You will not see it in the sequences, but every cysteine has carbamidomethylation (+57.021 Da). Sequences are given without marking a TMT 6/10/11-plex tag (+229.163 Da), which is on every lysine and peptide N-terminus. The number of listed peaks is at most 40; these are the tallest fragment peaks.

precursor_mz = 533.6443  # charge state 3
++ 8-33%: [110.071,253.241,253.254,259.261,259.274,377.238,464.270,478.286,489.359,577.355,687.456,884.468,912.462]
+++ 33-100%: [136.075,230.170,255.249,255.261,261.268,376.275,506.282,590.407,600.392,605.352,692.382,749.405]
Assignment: FEVSGYPTLK
Conf.: confident
Other possibilities: none
Calculated monoisotopic mass: 1597.9121 Da
Species: Mytilus galloprovincialis
Measured neutral mass: 1597.911 Da
Explained peaks: {"376.275": "y1", "489.359": "y2", "590.407": "y3", "687.456": "y4", "377.238": "b1", "506.282": "b2", "605.352": "b3", "692.382": "b4", "749.405": "b5", "912.462": "b6", "478.286": "a2", "577.355": "a3", "884.468": "a6", "136.075": "Imm-Y", "230.170": "intact tag"}

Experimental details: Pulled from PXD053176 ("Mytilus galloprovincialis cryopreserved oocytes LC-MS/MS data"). The biological source of the sample is Mytilus galloprovincialis. enzyme=trypsin. Instrument for these spectra: LTQ Orbitrap Elite.